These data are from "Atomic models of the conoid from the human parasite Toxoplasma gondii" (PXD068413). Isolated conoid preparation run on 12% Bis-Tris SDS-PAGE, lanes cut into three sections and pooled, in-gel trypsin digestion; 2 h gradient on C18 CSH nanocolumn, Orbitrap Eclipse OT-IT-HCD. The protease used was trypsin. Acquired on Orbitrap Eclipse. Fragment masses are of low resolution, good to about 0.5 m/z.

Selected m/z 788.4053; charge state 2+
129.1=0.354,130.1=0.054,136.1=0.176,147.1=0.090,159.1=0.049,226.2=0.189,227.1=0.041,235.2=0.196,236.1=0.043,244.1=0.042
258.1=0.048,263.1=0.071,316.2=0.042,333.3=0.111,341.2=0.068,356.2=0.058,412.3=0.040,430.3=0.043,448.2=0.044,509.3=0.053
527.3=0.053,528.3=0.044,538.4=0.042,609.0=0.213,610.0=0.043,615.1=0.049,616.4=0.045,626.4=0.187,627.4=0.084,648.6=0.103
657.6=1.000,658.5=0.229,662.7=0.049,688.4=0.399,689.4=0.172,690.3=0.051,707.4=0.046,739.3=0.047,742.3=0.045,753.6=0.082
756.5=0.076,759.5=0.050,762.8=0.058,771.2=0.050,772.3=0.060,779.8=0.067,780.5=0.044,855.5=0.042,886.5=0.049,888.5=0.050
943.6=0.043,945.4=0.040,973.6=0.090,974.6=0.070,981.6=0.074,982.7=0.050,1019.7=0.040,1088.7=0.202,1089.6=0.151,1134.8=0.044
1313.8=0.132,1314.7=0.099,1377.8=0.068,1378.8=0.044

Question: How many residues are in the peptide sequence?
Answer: Residues: 13.

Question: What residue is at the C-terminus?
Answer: Lysine [K].

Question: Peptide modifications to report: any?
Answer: Modifications to report: none.

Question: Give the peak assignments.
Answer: {"y1+": 147.1, "y2+": 333.3, "y5+": 688.4, "y7+": 886.5, "y8+": 973.6, "y9+": 1088.7, "y10++": 609.0, "y11+": 1313.8, "y11++": 657.6, "b2+": 263.1, "b8+": 888.5, "y1-H2O+": 129.1, "y2-NH3+": 316.2, "y11-H2O++": 648.6, "a2+": 235.2, "imm W": 159.1, "y5+ M+1": 689.4, "y8+ M+1": 974.6, "y9+ M+1": 1089.6, "y11+ M+1": 1314.7}

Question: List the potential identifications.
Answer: YVPKDSVVPEEWK (0.99)

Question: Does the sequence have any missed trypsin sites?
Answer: Total missed: 1 (after K4).